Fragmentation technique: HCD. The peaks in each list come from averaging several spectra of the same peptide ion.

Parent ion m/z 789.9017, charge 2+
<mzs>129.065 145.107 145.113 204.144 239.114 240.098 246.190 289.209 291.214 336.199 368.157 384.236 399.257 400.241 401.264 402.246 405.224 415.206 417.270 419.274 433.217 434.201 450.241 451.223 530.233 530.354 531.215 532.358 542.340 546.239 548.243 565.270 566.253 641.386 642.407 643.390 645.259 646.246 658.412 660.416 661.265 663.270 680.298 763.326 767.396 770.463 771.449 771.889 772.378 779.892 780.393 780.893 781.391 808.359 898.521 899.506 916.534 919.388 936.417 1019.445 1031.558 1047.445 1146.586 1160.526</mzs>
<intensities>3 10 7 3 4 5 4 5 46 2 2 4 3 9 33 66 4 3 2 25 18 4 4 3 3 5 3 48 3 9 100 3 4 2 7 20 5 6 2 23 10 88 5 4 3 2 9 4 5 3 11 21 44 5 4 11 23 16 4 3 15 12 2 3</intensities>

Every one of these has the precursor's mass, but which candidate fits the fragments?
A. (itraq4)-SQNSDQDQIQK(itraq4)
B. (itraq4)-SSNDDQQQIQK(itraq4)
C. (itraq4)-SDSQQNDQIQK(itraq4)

Candidate B: (itraq4)-SSNDDQQQIQK(itraq4).

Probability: 99%
Explained peaks:
291.21 → y1
419.27 → y2
532.36 → y3
660.42 → y4
916.53 → y6
1031.56 → y7
1146.59 → y8
433.22 → b3
548.24 → b4
663.27 → b5
919.39 → b7
1047.45 → b8
1160.53 → b9
401.26 → y2-H2O
402.25 → y2-NH3
642.41 → y4-H2O
643.39 → y4-NH3
771.45 → y5-NH3
899.51 → y6-NH3
415.21 → b3-H2O
530.23 → b4-H2O
531.22 → b4-NH3
645.26 → b5-H2O
646.25 → b5-NH3
204.14 → a1
405.22 → a3
1019.45 → a8
780.89 → precursor-H2O 2+
781.39 → precursor-NH3 2+
145.11 → whole tag